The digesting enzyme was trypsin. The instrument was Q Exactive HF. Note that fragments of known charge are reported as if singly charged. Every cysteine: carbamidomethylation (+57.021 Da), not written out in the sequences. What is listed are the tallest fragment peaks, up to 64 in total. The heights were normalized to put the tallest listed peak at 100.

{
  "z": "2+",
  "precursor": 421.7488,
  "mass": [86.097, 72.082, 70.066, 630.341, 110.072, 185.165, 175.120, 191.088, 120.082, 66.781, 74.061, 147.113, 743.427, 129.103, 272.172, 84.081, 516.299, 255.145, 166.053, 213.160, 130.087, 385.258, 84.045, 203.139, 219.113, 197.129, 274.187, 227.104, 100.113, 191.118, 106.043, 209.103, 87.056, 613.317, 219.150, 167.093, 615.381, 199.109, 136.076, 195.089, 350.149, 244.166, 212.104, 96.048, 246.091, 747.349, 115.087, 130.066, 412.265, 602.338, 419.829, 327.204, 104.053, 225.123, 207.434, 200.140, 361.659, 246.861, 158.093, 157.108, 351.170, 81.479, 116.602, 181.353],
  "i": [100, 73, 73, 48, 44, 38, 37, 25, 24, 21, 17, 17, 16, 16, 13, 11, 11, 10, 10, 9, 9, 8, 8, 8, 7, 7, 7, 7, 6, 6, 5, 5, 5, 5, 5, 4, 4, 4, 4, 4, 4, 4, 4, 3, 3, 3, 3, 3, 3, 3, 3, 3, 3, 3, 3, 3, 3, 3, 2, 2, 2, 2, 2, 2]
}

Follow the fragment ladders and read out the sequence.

The neutral mass calculated from the precursor m/z 421.7488 and charge 2+ is 841.483 Da.

y series, read from the C-terminus, beginning at water plus a proton (19.018):
y1 175.120: +156.102 = R
y2 272.172: +97.052 = P
y3 385.258: +113.086 = L/I
y4 516.299: +131.041 = M
y5 630.341: +114.042 = N
y6 743.427: +113.086 = L/I
What remains between the final y ion and the whole peptide (MH+)? 99.06 = V

The b series goes from the N-terminus, and its starting value is a proton (1.007):
b2 213.160: +212.153 = possibly L/I + V (order not shown)
b3 327.204: +114.044 = N

The peptide comes out as VLNMLPR, calculated mass 841.484 Da. The ladders do not distinguish L from I.

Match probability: 99%
Assignments: 175.120: y(1); 272.172: y(2); 385.258: y(3); 516.299: y(4); 630.341: y(5); 743.427: y(6); 213.160: b(2); 327.204: b(3); 157.108: y(1)-H2O; 158.093: y(1)-NH3; 255.145: y(2)-NH3; 613.317: y(5)-NH3; 185.165: a(2); 246.091: int. NM; 70.066: imm. P; 72.082: imm. V; 86.097: imm. L/I; 87.056: imm. N; 104.053: imm. M